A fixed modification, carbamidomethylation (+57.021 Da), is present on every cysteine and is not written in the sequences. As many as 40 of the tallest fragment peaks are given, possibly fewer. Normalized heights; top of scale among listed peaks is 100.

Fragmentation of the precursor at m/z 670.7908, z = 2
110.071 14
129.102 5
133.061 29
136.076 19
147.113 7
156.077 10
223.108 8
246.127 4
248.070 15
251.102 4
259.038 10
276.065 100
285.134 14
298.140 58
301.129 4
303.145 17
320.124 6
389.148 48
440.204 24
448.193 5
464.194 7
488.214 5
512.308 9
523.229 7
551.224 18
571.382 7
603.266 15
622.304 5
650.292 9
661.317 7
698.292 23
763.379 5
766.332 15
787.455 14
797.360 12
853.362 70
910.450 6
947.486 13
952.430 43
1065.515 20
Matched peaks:
| m/z | ion |
|---|---|
| 156.077 | y1 +H |
| 303.145 | y2 +F |
| 440.204 | y3 +H |
| 603.266 | y4 +Y |
| 766.332 | y5 +Y |
| 853.362 | y6 +S |
| 952.430 | y7 +V |
| 1065.515 | y8 +L |
| 276.065 | b2 +DC |
| 389.148 | b3 +L |
| 488.214 | b4 +V |
| 285.134 | y2-18 |
| 248.070 | a2 |
| 223.108 | int SY-28 |
| 251.102 | int SY |
| 301.129 | int YH |
| 448.193 | int YHF |
| 464.194 | int YYH |
| 551.224 | int SYYH |
| 110.071 | imm. H |
| 136.076 | imm. Y |
ID: DCLVSYYHFH
Chance of being right: 99%
Alternative assignments: none
Mods: only the fixed ones | Formula: C62H81N15O17S | Precursor mass error: +1.1 ppm | Explained intensity: 67% | Cleavages seen: 8 of 9 | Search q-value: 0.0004 | Neutral mass: 1339.567 Da | Cleavage: one end was not made by the enzyme

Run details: Spectra from Orbitrap Fusion ETD, fragmentation method HCD. Material: synthetic peptides.